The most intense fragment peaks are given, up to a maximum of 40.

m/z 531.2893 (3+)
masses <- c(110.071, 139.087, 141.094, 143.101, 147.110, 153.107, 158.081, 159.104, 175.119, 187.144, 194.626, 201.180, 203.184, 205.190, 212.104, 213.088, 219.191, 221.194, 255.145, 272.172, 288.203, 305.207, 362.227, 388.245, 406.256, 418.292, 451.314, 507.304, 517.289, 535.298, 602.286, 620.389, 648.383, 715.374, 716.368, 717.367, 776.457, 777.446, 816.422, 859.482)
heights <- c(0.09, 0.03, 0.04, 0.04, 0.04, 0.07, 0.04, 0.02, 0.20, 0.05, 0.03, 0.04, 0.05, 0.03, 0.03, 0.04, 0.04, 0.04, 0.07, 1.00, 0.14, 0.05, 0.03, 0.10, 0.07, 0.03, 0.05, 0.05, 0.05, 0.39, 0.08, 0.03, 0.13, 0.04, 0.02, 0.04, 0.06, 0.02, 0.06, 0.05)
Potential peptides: {"[iTRAQ8plex]-TELQTITNDPR": "high"}
Mods: an iTRAQ 8-plex tag on the N-terminus | Precursor error: -3.7 ppm | Intensity explained: 67% | Observed mass: 1590.846 Da
Marked peaks: y2 at 272.172; b2 at 535.298; y1 at 175.119; b3 at 648.383; y5 at 602.286; y2-NH3 at 255.145; b1 at 406.256; b4 at 776.457; y7 at 816.422; b5-H2O at 859.482; b2-H2O at 517.289; a2 at 507.304; y6 at 715.374; internal-DP at 213.088; a3 at 620.389

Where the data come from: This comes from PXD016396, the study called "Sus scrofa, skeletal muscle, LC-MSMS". This sample is of Sus scrofa domesticus origin. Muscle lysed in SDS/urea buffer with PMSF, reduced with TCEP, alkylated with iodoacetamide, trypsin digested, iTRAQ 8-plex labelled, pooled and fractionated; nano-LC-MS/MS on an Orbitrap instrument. Sample conditions: run type: fraction series; strain: Duroc x Landrace x Large White crossbred; material: longissimus dorsi skeletal muscle; multiplexed diets: control (1.31% lysine), lysine deficiency (0.83% lysine), lysine rescue, pooled reference; fraction: 10. Enzyme: trypsin. MS/MS on Orbitrap Fusion, fragmentation by HCD.